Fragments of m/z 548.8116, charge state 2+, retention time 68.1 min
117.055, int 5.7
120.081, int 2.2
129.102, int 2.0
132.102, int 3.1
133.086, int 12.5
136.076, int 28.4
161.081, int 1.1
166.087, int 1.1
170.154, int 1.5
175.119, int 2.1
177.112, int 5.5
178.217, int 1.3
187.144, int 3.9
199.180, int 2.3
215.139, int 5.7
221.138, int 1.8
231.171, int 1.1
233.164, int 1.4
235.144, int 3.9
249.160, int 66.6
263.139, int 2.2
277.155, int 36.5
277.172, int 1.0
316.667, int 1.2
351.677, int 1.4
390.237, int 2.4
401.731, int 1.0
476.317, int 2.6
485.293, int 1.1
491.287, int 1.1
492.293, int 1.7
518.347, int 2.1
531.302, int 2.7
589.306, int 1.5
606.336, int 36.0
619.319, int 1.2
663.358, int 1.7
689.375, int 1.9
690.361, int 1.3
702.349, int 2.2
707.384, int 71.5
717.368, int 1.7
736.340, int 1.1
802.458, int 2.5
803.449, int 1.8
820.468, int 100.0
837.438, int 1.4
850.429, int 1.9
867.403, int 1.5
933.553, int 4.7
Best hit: YIITGGGFLR
Probability correct: 99%
Formula: C52H81N13O13
Calculated monoisotopic mass: 1095.6077 Da
Share of listed intensity explained: 84%
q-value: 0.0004
Protein match: Protein mono-ADP-ribosyltransferase PARP14 (PARP14, Q460N5)
Location: 1285-1294
Taxon: Homo sapiens
Measured neutral mass: 1095.609 Da
Order not shown by the fragments: G7-L9
Fragment matches:
- y1, 175.12
- y4, 492.29
- y6, 606.34
- y7, 707.38
- y8, 820.47
- y9, 933.55
- b2, 277.16
- b3, 390.24
- b4, 491.29
- y6-NH3, 589.31
- y7-H2O, 689.38
- y7-NH3, 690.36
- y8-H2O, 802.46
- y8-NH3, 803.45
- y8-H2O^2, 401.73
- a2, 249.16
- int. IT-CO, 187.14
- int. IT, 215.14
- immonium F, 120.08
- immonium Y, 136.08

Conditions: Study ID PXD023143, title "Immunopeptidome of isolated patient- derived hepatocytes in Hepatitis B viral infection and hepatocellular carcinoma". Sample species: Homo sapiens. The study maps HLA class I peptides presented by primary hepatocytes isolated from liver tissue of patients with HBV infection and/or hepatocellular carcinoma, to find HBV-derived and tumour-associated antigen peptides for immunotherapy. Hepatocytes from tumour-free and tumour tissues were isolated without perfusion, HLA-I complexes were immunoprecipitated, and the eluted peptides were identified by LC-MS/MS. The sample: extract: HLA-I bound peptides (immunoprecipitation). Enzyme: none (no digestion step). Mass spectrometer: Orbitrap Fusion Lumos. Fragmentation method: HCD.